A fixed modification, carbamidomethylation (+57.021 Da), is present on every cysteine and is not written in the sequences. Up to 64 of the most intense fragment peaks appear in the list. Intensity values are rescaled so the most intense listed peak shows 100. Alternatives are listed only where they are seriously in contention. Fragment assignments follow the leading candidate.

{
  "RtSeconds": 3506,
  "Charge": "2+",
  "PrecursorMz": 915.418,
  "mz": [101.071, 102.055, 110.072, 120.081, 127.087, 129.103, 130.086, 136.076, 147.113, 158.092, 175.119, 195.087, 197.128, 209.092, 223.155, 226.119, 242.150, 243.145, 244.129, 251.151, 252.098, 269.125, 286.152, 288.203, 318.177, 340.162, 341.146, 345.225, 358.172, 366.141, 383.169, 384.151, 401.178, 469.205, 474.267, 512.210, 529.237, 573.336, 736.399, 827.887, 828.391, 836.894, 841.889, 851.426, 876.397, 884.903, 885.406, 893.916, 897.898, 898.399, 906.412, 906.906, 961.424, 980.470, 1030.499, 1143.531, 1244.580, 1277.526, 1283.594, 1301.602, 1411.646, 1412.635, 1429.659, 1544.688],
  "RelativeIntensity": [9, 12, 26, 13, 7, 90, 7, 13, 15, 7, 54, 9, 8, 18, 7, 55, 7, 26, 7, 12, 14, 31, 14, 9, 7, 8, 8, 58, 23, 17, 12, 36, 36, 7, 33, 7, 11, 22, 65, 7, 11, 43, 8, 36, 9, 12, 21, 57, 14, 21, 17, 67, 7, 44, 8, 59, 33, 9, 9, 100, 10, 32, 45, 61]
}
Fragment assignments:
175.119 → y1
288.203 → y2
345.225 → y3
474.267 → y4
573.336 → y5
736.399 → y6
851.426 → y7
980.470 → y8
1143.531 → y9
1244.580 → y10
1301.602 → y11
1429.659 → y12
1544.688 → y13
836.894 → y14++
286.152 → b2
401.178 → b3
529.237 → b4
158.092 → y1-NH3
1283.594 → y11-H2O
1411.646 → y12-H2O
1412.635 → y12-NH3
827.887 → y14-H2O++
269.125 → b2-NH3
383.169 → b3-H2O
384.151 → b3-NH3
512.210 → b4-NH3
906.412 → parent-H2O++
906.906 → parent-NH3++
244.129 → internal KD
101.071 → Q immonium
102.055 → E immonium
136.076 → Y immonium
828.391 → y14-H2O++ isotope
Match: [Carbamyl]-NKDQGTYEDYVEGLR - near certain
Modified residues: carbamylation on the N-terminus
Elemental formula: C77H116N22O30
Protein match: Myosin light polypeptide 6 (MYL6, P60660)
Residues: 80-94
Protein's organism: Homo sapiens
Neutral mass: 1828.821 Da

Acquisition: Organism(s): Homo sapiens. The sample: material: kidney tissue; method: LC-MS/MS, Q Exactive HF. The digest was prepared with trypsin. Acquired with HCD fragmentation.